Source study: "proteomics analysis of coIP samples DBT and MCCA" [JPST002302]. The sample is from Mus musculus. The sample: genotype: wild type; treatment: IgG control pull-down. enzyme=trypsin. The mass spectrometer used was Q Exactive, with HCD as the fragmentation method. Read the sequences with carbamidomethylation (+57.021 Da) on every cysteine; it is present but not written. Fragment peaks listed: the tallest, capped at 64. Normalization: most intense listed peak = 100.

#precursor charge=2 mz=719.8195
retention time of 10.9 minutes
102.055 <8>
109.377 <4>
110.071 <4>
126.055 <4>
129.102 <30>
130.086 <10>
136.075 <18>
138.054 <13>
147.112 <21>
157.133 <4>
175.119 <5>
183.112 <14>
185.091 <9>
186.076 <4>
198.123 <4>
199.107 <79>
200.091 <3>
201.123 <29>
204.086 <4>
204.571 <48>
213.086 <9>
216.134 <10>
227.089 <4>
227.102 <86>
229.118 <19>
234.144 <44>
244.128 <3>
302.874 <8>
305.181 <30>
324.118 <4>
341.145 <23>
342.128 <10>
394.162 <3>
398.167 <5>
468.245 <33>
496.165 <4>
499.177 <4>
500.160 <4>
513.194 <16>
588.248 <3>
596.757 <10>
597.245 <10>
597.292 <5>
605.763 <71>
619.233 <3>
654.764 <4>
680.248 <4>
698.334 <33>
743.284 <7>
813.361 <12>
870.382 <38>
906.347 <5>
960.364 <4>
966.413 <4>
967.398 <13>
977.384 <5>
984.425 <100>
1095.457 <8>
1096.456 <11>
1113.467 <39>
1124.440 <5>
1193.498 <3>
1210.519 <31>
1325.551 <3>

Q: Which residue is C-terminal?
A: K, lysine.

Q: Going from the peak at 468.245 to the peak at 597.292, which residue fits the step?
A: The interval measures 129.047 and matches glutamate (E), residue mass 129.043.

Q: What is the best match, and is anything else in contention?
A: IDPENGDTEYASK
Chance of being right: 0.99

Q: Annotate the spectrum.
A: 102.055 -> immonium E | 129.102 -> y1-H2O | 130.086 -> y1-NH3 | 136.075 -> immonium Y | 147.112 -> y1 | 185.091 -> internal-DP-CO | 199.107 -> internal-PE-CO | 201.123 -> a2 | 213.086 -> internal-DP | 216.134 -> y2-H2O | 227.102 -> internal-PE | 229.118 -> b2 | 234.144 -> y2 | 305.181 -> y3 | 324.118 -> internal-DPE-H2O | 341.145 -> internal-PEN | 342.128 -> internal-DPE | 394.162 -> internal-TEY | 398.167 -> internal-PENG | 468.245 -> y4 | 513.194 -> internal-PENGD | 596.757 -> y11-H2O^2 | 597.245 -> y11-NH3^2 | 597.292 -> y5 | 605.763 -> y11^2 | 654.764 -> y12-NH3^2 | 698.334 -> y6 | 813.361 -> y7 | 870.382 -> y8 | 966.413 -> y9-H2O | 967.398 -> y9-NH3 | 984.425 -> y9 | 1095.457 -> y10-H2O | 1096.456 -> y10-H2O isotope | 1113.467 -> y10 | 1193.498 -> y11-NH3 | 1210.519 -> y11 | 1325.551 -> y12

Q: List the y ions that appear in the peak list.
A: y1, y2, y3, y4, y5, y6, y7, y8, y9, y10, y11 and y12.

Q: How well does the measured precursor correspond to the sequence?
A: m/z (calc) = 719.8203; error = -1.1 ppm.